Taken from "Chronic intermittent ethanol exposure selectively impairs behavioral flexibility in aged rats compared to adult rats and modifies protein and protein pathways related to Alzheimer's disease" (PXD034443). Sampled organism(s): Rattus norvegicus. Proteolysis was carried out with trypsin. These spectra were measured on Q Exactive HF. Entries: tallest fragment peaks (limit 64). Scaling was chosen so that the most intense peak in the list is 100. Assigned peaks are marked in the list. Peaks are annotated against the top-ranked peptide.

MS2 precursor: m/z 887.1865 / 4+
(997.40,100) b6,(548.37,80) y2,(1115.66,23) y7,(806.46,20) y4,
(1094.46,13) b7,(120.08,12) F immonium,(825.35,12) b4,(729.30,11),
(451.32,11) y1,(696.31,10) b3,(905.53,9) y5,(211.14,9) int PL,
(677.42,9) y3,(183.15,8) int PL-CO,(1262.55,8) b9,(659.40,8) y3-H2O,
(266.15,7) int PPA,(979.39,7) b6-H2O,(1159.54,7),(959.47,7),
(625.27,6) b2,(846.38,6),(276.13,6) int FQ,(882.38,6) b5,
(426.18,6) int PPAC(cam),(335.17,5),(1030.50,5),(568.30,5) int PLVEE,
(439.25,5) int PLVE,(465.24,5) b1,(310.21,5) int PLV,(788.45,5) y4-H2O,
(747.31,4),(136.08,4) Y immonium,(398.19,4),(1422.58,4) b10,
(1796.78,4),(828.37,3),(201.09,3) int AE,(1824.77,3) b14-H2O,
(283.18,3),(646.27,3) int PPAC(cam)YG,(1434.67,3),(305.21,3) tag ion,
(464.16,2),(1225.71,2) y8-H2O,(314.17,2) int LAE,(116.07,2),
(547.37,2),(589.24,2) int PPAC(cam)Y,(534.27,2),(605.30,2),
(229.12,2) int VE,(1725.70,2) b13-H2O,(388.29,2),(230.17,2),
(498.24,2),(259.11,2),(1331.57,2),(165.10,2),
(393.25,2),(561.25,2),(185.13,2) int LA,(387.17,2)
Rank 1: (tmtpro)-C(cam)C(cam)AEGDPPAC(cam)YGTVLAEFQPLVEEPK(tmtpro) - 99%
Mods: a TMTpro tag on the N-terminus, carbamidomethylation on C1, carbamidomethylation on C2, carbamidomethylation on C10 and a TMTpro tag on K26; Theoretical neutral mass: 3544.7174 Da; Error: -0.1 ppm; Explained intensity: 83%; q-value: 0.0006; Protein: Albumin (Alb, P02770); Stretches of unproven order: P8-A9, Y11-Q19, P20-L21